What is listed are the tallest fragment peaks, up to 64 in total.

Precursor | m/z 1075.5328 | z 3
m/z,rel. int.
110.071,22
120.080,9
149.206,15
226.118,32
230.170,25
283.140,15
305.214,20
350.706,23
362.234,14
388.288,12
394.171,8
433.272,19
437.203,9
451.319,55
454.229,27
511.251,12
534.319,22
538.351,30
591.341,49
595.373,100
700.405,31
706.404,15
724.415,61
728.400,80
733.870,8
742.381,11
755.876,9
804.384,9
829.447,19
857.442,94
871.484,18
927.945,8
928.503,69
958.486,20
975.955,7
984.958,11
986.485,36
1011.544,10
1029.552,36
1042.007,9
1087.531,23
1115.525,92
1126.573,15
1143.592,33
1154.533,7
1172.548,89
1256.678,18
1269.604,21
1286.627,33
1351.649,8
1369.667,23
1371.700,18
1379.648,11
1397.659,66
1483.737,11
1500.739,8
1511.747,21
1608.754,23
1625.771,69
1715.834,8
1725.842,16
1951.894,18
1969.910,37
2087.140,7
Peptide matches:
* (tmtpro)-GATGHEEEGPQLDVEDLNTGFEGSK(tmtpro): 99%
Monoisotopic mass: 3223.5766 Da
Backbone bonds with an ion: 24 of 24
Protein match: Isoform 2 of Sarcalumenin (Srl, Q7TQ48-1)
Residues: 409-433
Protein's organism: Mus musculus
Measured neutral mass: 3223.577 Da
Ions assigned: immonium H 110.07, immonium F 120.08, internal-PQ 226.12, internal-GPQ 283.14, tag ion 305.21, b(1) 362.23, b(2) 433.27, y(1) 451.32, internal-PQLD 454.23, b(3) 534.32, y(2) 538.35, b(4) 591.34, y(3) 595.37, a(5) 700.41, y(4)-H2O 706.40, y(4) 724.42, b(5) 728.40, b(12)^2 755.88, b(13)-H2O^2 804.38, a(6) 829.45, b(6) 857.44, y(5) 871.48, y(6) 928.50, a(7) 958.49, b(16)-H2O^2 975.96, b(16)^2 984.96, b(7) 986.49, y(7)-H2O 1011.54, y(7) 1029.55, a(8) 1087.53, b(8) 1115.53, y(8)-NH3 1126.57, y(8) 1143.59, b(9)-H2O 1154.53, b(9) 1172.55, y(9) 1256.68, b(10) 1269.60, a(11) 1369.67, y(10) 1371.70, b(11)-H2O 1379.65, b(11) 1397.66, y(11) 1500.74, b(13)-NH3 1608.75, b(13) 1625.77, b(16)-NH3 1951.89

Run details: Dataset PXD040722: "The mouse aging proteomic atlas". The biological source of the sample is Mus musculus. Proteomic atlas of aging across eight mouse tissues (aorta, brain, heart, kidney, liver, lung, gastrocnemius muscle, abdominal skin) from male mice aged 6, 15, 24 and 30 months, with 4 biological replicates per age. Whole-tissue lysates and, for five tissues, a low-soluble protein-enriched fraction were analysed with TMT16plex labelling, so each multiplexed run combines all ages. Recorded for this sample: strain: C57BL/6J; genotype: wild type; mixed in run: ages 6, 15, 24 and 30 months. Proteins were cut into peptides with trypsin. Source instrument: Orbitrap Fusion Lumos.